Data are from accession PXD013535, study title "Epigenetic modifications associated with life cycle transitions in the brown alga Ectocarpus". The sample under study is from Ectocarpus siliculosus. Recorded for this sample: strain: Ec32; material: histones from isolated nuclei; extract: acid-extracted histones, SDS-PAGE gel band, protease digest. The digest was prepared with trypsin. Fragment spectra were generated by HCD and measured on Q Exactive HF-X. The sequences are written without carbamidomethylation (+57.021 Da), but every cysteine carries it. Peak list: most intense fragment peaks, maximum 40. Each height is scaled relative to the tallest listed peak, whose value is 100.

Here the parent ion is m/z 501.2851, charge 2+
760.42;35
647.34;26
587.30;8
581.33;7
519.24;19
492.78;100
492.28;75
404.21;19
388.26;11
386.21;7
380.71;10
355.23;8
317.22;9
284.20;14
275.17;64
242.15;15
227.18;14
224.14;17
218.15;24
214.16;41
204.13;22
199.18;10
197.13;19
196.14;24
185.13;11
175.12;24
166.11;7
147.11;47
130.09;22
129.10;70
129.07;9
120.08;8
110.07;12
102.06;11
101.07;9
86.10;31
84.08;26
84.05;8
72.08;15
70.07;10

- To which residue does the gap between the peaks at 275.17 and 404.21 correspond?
  Difference 129.04, in line with glutamate (E) (residue mass 129.04).

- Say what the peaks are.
  147.11 is y1 +K, 218.15 is y2 +A, 275.17 is y3 +G, 404.21 is y4 +E, 519.24 is y5 +D, 647.34 is y6 +K, 760.42 is y7 +I, 380.71 is y7^2, 242.15 is b2 +QI, 355.23 is b3 +I, 129.10 is y1-H2O, 130.09 is y1-NH3, 386.21 is y4-H2O, 224.14 is b2-H2O, 581.33 is b5-NH3, 101.07 is a1, 214.16 is a2, 492.28 is prec-H2O^2, 492.78 is prec-NH3^2, 129.07 is int GA, 199.18 is int II-CO, 227.18 is int II, 84.05 is imm(E-H2O), 84.08 is imm(K-NH3), 86.10 is imm(L/I), 102.06 is imm(E)

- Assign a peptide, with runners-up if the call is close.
  QIIKDEGAK [confident, 99%]

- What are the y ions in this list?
  y1, y2, y3, y4, y5, y6 and y7.